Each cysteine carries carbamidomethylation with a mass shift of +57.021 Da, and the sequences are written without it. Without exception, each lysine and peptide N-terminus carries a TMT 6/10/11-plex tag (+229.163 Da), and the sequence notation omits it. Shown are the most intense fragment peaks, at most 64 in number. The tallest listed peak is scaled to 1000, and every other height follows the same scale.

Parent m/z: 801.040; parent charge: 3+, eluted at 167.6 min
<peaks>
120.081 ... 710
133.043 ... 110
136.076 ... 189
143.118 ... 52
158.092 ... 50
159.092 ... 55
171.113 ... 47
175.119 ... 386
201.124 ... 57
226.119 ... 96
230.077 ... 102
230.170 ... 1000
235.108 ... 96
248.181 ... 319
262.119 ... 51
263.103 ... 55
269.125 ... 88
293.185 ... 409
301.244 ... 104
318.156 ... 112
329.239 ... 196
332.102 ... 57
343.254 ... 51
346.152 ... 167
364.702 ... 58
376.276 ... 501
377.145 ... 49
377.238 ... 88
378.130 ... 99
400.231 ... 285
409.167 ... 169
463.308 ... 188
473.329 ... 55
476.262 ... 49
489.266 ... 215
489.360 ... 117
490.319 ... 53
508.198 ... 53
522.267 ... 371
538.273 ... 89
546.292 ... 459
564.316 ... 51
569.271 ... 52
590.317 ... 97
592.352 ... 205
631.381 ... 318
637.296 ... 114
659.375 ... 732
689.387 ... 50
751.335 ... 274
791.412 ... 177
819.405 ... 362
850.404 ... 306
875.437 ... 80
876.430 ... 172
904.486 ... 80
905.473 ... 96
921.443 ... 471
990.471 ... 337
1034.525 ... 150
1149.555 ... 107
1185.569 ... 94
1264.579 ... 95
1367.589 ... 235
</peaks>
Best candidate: VCGLCGNFDDIAVNDFAT(fo)R - probable, 85%
Modified residues: formylation on T18
Theoretical neutral mass: 2400.1041 Da
Matched intensity: 67%
Backbone bonds with an ion: 16 of 18
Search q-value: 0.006
Source protein: Mucin-5AC (MUC5AC, P98088)
Residues: 1032-1050
Measured neutral mass: 2400.098 Da
Residues whose order the peaks leave open: F16-T18
Ions assigned:
<peaks>
120.081 ... 710 (imm. F)
133.043 ... 110 (imm. C(cam))
136.076 ... 189 (unassigned)
143.118 ... 52 (int. GL-CO)
158.092 ... 50 (y1-NH3)
159.092 ... 55 (unassigned)
171.113 ... 47 (int. GL)
175.119 ... 386 (y1)
201.124 ... 57 (unassigned)
226.119 ... 96 (unassigned)
230.077 ... 102 (int. ND)
230.170 ... 1000 (intact tag)
235.108 ... 96 (int. FD-CO)
248.181 ... 319 (unassigned)
262.119 ... 51 (int. NF)
263.103 ... 55 (int. FD)
269.125 ... 88 (unassigned)
293.185 ... 409 (unassigned)
301.244 ... 104 (a1)
318.156 ... 112 (unassigned)
329.239 ... 196 (b1)
332.102 ... 57 (int. CGN)
343.254 ... 51 (unassigned)
346.152 ... 167 (unassigned)
364.702 ... 58 (unassigned)
376.276 ... 501 (unassigned)
377.145 ... 49 (int. NFD)
377.238 ... 88 (unassigned)
378.130 ... 99 (int. FDD)
400.231 ... 285 (unassigned)
409.167 ... 169 (unassigned)
463.308 ... 188 (unassigned)
473.329 ... 55 (unassigned)
476.262 ... 49 (unassigned)
489.266 ... 215 (b2)
489.360 ... 117 (unassigned)
490.319 ... 53 (unassigned)
508.198 ... 53 (unassigned)
522.267 ... 371 (y4)
538.273 ... 89 (unassigned)
546.292 ... 459 (b3)
564.316 ... 51 (unassigned)
569.271 ... 52 (unassigned)
590.317 ... 97 (unassigned)
592.352 ... 205 (unassigned)
631.381 ... 318 (a4)
637.296 ... 114 (y5)
659.375 ... 732 (b4)
689.387 ... 50 (unassigned)
751.335 ... 274 (y6)
791.412 ... 177 (a5)
819.405 ... 362 (b5)
850.404 ... 306 (y7)
875.437 ... 80 (unassigned)
876.430 ... 172 (b6)
904.486 ... 80 (unassigned)
905.473 ... 96 (unassigned)
921.443 ... 471 (y8)
990.471 ... 337 (b7)
1034.525 ... 150 (y9)
1149.555 ... 107 (y10)
1185.569 ... 94 (unassigned)
1264.579 ... 95 (y11)
1367.589 ... 235 (b10)
</peaks>

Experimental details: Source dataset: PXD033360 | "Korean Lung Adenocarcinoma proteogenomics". The sample was taken from Homo sapiens. Conditions of this sample: material: lung tissue; clinical group: never-smoker lung adenocarcinoma without EGFR or ALK alteration; extract: tryptic peptides, high-pH reversed-phase fraction, global proteome; fraction: 14. The digestion used trypsin. The mass spectrometer used was Q Exactive, with HCD as the fragmentation method.